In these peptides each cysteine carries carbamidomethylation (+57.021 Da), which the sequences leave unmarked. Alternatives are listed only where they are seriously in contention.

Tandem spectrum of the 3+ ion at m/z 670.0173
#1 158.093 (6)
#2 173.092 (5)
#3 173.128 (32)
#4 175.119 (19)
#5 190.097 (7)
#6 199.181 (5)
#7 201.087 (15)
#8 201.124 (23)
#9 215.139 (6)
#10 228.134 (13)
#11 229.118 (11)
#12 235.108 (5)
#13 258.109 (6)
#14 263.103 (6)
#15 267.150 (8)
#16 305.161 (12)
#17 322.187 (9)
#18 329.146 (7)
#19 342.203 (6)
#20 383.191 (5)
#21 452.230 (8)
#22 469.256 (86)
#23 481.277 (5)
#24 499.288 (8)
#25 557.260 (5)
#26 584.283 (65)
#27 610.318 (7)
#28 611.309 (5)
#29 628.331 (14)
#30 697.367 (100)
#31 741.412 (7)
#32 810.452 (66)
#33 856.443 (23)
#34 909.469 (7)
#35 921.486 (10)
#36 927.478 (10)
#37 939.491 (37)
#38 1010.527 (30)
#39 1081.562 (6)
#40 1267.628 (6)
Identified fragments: 697.367: y5 | 469.256: y3 | 810.452: y6 | 584.283: y4 | 939.491: y7 | 173.128: a2 | 1010.527: y8 | 201.124: b2 | 856.443: b8 | 175.119: y1 | 201.087: AE internal | 628.331: b6 | 228.134: VQ internal | 305.161: y2-NH3 | 229.118: ID internal | 921.486: y7-H2O | 927.478: b9 | 322.187: y2 | 452.230: y3-NH3 | 499.288: b5 | 909.469: b9-H2O | 329.146: QAE internal | 610.318: b6-H2O | 741.412: b7 | 1267.628: y11 | 342.203: LID internal | 1081.562: y9 | 158.093: y1-NH3 | 263.103: DF internal | 258.109: DAA internal | 611.309: b6-NH3 | 481.277: b5-H2O | 173.092: AE-CO internal | 235.108: DF-CO internal
Likeliest peptide: TVVQAEIDAAAELIDFFR [0.99]
Modifications: none
Elemental formula: C91H142N22O29
Precursor mass error: -0.6 ppm
Intensity explained: 95%
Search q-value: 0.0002
Precursor neutral mass: 2007.030 Da
Order not shown by the fragments: T1-V2, V3-A5

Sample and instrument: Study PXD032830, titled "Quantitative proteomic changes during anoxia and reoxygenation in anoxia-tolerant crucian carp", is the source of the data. Conditions of this sample: organism: Carassius carassius. For digestion, trypsin was used. Spectrometer: Q Exactive.